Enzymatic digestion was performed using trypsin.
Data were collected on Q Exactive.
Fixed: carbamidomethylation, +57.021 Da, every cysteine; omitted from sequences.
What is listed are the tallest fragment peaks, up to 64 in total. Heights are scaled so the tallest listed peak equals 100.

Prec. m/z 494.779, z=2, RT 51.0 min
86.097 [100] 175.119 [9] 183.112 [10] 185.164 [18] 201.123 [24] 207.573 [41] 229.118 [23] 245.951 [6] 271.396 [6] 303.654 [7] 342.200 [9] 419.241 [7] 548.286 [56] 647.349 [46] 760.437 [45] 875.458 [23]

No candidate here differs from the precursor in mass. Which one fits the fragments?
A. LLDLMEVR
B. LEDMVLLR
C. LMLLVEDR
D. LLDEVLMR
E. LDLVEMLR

Answer: E, LDLVEMLR.

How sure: 99%
Fragment assignments:
175.119  y1
419.241  y3
548.286  y4
647.349  y5
760.437  y6
875.458  y7
229.118  b2
342.200  b3
201.123  a2
86.097  immonium L/I